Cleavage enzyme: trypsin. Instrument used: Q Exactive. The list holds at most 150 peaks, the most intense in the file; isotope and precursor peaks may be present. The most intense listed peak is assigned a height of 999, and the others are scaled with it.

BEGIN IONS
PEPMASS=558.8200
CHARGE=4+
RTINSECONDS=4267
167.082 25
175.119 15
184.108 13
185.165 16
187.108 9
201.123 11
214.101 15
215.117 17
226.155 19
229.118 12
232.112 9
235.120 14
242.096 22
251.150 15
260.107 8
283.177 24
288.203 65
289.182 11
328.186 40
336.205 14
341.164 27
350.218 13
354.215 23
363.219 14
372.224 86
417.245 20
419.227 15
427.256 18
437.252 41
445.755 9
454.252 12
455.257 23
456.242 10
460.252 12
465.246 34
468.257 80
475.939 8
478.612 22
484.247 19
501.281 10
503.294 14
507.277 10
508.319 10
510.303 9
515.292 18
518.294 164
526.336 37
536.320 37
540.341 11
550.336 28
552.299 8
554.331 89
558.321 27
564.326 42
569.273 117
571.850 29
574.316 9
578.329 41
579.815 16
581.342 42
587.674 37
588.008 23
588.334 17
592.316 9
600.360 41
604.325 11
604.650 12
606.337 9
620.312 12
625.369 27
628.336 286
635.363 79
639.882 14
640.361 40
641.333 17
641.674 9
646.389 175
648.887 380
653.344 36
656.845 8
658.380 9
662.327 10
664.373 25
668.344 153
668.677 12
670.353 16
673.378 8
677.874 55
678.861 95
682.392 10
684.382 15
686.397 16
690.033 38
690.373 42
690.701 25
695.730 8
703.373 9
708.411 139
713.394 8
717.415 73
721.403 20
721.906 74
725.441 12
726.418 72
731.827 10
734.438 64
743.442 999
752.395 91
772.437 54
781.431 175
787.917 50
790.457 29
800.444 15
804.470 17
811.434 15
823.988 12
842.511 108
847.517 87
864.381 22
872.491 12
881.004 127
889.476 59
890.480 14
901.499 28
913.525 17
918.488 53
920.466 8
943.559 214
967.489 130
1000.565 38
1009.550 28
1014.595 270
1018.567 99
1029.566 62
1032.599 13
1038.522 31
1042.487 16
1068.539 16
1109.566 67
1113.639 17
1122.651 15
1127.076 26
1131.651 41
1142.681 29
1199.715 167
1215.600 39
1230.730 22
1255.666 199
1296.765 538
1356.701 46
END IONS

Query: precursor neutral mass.
First m/z − 1.00728, then × 4: 2231.251 Da.

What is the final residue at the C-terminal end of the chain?
Residue: arginine (R).

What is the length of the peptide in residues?
Peptide length = 20 residues.

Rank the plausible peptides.
QMVIDVLHPGKATVPKTEIR
Confidence: confident, 99%

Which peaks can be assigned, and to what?
y6 (743.442); y12 (1296.765); y12 2+ (648.887); y9 (1014.595); y8 (943.559); y5 (646.389); b7-H2O (781.431); y11 (1199.715); y4 (518.294); b6-H2O (668.344); y13-H2O 2+ (708.411); y16 2+ (881.004); b5-H2O (569.273); y7 (842.511); PGKATV internal (554.331); y6 2+ (372.224); y13 2+ (717.415); y6-NH3 (726.418); y2 (288.203); b19 2+ (1029.566); b8-H2O (918.488); y11 2+ (600.360); VID internal (328.186); y16 3+ (587.674); DVLH internal (465.246); y10 2+ (571.850); y10 (1142.681); y17 3+ (625.369); b3-H2O (341.164); PGK internal (283.177); PGKA internal (354.215); y16 3+ isotope (588.008); y13 3+ (478.612); b2-H2O (242.096); y3 (417.245); PK internal (226.155); VIDV internal (427.256); y1 (175.119); LH internal (251.150); y6-H2O 2+ (363.219); HP internal (235.120); y12-H2O 2+ (639.882); VLH internal (350.218); ID internal (229.118); b4-H2O (454.252); y16-NH3 2+ (872.491); TV internal (201.123); PKTE internal (456.242); a2 (232.112); b2 (260.107)

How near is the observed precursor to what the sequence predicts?
Calculation gives m/z 558.8188, hence an error of +2.2 ppm.